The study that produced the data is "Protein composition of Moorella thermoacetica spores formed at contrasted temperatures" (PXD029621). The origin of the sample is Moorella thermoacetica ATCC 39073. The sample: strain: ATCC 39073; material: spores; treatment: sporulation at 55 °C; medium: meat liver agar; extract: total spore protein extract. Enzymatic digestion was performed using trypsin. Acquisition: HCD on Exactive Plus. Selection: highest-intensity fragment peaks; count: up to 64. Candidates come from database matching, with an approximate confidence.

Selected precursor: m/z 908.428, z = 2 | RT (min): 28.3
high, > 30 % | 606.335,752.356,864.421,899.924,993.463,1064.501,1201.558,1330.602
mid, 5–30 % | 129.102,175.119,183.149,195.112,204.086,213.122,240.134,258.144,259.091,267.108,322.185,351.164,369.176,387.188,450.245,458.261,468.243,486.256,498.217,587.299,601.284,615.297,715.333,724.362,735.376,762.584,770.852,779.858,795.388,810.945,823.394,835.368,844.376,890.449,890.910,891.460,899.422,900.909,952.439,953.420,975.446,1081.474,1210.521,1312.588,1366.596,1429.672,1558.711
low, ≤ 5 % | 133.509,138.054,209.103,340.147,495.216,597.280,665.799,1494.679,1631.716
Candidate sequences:
* KEEVEHAEEEGVQFR 99%
Elemental formula: C77H118N22O29
Monoisotopic mass: 1814.8435 Da
Share of listed intensity explained: 85%
Cleavages seen: 13 of 14
Precursor neutral mass: 1814.841 Da
Residues whose order the peaks leave open: G11-V12
Assignments:
ion	m/z
y1	175.119
internal HA	209.103
b2-H2O	240.134
b2	258.144
internal EE	259.091
internal EH	267.108
y2	322.185
b3-H2O	369.176
b3	387.188
y3	450.245
a4	458.261
b4-H2O	468.243
b4	486.256
internal EVEH	495.216
a5	587.299
y10²⁺	601.284
y5	606.335
b5	615.297
y11²⁺	665.799
y12²⁺	715.333
a6	724.362
y6	735.376
b6	752.356
y13-H2O²⁺	770.852
y13²⁺	779.858
b7	823.394
y14-H2O²⁺	835.368
y14²⁺	844.376
y7	864.421
p-H2O²⁺	899.422
p-H2O²⁺ isotope	899.924
b8	952.439
y8-H2O	975.446
y8	993.463
y9	1064.501
b9	1081.474
y10	1201.558
b10	1210.521
y11-H2O	1312.588
y11	1330.602
y12	1429.672
b13	1494.679
y13	1558.711